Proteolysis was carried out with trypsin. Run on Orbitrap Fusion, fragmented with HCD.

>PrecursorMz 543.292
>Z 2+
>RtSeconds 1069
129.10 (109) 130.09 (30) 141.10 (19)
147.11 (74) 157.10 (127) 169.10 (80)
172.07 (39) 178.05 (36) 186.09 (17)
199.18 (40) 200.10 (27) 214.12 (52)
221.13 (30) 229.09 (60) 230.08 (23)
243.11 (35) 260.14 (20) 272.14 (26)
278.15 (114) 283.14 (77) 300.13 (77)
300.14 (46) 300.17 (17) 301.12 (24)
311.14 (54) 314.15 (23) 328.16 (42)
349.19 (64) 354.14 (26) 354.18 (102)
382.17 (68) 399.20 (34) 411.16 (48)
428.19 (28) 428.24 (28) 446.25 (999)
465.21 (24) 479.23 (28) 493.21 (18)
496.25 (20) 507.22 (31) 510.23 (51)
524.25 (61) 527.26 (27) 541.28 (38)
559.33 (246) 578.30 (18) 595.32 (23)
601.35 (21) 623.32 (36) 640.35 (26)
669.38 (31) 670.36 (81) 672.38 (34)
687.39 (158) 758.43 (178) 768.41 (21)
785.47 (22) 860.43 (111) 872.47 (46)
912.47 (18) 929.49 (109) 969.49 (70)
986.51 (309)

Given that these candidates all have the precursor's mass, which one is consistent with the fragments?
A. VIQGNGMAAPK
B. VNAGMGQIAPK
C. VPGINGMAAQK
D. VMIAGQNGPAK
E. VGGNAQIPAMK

E, VGGNAQIPAMK. Matched b and y ions per candidate: 2 for A, 4 for B, 2 for C, 3 for D and 16 for E.

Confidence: 0.99
Identified fragments:
- a2, 129.10
- y1-NH3, 130.09
- internal-PA-CO, 141.10
- y1, 147.11
- b2, 157.10
- internal-PA, 169.10
- internal-GN, 172.07
- internal-NA, 186.09
- internal-AQ, 200.10
- b3, 214.12
- internal-GGN, 229.09
- internal-GNA, 243.11
- y2-H2O, 260.14
- y2, 278.15
- internal-GGNA, 300.13
- internal-PAM, 300.14
- a4, 300.17
- b4-NH3, 311.14
- internal-NAQ, 314.15
- b4, 328.16
- y3, 349.19
- b5-NH3, 382.17
- b5, 399.20
- y4-H2O, 428.24
- y4, 446.25
- b6-NH3, 510.23
- b6, 527.26
- y5, 559.33
- b7-NH3, 623.32
- b7, 640.35
- y6-NH3, 670.36
- y6, 687.39
- y7, 758.43
- y8, 872.47
- y9-NH3, 912.47
- y9, 929.49
- y10-NH3, 969.49
- y10, 986.51